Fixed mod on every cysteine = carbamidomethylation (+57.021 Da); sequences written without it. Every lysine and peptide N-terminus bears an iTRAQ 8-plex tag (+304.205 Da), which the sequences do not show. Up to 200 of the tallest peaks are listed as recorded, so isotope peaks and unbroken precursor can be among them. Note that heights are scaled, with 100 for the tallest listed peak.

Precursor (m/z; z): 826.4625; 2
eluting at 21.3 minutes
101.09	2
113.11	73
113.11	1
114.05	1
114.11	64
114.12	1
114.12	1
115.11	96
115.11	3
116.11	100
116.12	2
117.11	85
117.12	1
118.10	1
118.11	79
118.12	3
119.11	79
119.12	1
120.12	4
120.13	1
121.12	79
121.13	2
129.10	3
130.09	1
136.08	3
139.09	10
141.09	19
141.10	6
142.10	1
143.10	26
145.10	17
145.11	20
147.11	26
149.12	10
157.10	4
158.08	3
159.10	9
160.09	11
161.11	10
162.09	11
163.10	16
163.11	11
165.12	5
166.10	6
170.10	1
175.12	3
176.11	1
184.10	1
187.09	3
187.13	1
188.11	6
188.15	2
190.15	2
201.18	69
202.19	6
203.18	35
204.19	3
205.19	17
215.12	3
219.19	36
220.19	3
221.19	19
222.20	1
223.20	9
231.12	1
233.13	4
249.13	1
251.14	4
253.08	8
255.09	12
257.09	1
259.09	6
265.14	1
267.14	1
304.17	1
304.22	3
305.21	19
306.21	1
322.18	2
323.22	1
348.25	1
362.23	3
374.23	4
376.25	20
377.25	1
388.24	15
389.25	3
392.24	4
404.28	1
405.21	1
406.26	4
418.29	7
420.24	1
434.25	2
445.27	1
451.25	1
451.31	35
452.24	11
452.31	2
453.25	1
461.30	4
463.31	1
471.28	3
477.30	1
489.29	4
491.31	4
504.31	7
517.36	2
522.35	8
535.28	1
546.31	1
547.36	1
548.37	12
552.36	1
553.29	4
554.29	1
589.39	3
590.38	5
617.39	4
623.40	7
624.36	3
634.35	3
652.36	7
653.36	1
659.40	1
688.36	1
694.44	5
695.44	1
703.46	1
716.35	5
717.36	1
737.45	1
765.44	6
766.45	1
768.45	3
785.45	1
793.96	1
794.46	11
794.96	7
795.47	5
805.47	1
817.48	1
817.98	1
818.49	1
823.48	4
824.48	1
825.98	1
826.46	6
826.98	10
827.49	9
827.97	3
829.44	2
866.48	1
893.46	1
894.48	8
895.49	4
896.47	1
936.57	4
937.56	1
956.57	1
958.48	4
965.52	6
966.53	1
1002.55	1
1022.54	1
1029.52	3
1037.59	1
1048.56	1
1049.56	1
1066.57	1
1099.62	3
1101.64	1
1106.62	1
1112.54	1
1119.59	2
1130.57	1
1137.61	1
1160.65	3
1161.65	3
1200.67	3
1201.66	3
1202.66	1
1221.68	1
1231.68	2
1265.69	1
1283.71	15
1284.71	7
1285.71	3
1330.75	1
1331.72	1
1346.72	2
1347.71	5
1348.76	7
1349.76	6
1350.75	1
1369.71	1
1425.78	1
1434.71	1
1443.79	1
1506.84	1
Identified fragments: 451.31: y1 +K; 522.35: y2 +A; 623.40: y3 +T; 694.44: y4 +A; 823.48: y5 +E; 936.57: y6 +L; 1099.62: y7 +Y; 1200.67: y8 +T; 452.24: b1 +M(ox); 553.29: b2 +T; 716.35: b3 +Y; 829.44: b4 +L; 958.48: b5 +E; 1029.52: b6 +A; 1130.57: b7 +T; 805.47: y5-H2O; 489.29: b2-CH4SO; 535.28: b2-H2O; 652.36: b3-CH4SO; 765.44: b4-CH4SO; 894.48: b5-CH4SO; 965.52: b6-CH4SO; 1066.57: b7-CH4SO; 1112.54: b7-H2O; 688.36: a3; 794.46: precursor-CH4SO++; 826.46: precursor++; 136.08: Y immonium; 305.21: cleaved tag; 113.11: reporter ion; 113.11: reporter ion; 114.11: reporter ion; 114.12: reporter ion; 114.12: reporter ion; 115.11: reporter ion; 115.11: reporter ion; 116.11: reporter ion; 116.12: reporter ion; 117.11: reporter ion; 117.12: reporter ion; 118.10: reporter ion; 118.11: reporter ion; 118.12: reporter ion; 119.11: reporter ion; 120.12: reporter ion; 121.12: reporter ion; 306.21: cleaved tag isotope; 452.31: y1 isotope; 453.25: b1 isotope; 554.29: b2 isotope; 653.36: b3-CH4SO isotope; 695.44: y4 isotope; 717.36: b3 isotope; 766.45: b4-CH4SO isotope; 794.96: precursor-CH4SO++ isotope; 795.47: precursor-CH4SO++ 2nd isotope; 895.49: b5-CH4SO isotope; 966.53: b6-CH4SO isotope; 1201.66: y8 isotope; 1202.66: y8 2nd isotope
Assignment: M(ox)TYLEATAK
Confidence in the match: good
Mods: oxidation on M1
Elemental formula: C59[13C]14H122N16[15N]2O22S
Calculated monoisotopic mass: 1650.9112 Da
Share of listed intensity explained: 54%
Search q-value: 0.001
From protein: Putative methyltransferase (MAE_10110, B0JRT3)
Protein positions: 3-11
Organism: Microcystis aeruginosa
Observed mass: 1650.910 Da
Stretches of unproven order: none

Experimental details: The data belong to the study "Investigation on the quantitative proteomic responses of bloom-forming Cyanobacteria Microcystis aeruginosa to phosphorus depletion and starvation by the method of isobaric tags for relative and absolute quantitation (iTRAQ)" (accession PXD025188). The origin of the sample is Microcystis aeruginosa. The sample: strain: FACHB-905; material: cells; medium: BG-11 with varied phosphorus; time: 7 days; mixed conditions: phosphorus 5.4 mg/L (2 replicates), 0.054 mg/L (3 replicates), 0 mg/L (3 replicates); fraction: SCX fraction 6. Digestion enzyme: trypsin. Recorded with HCD fragmentation (instrument: Q Exactive HF).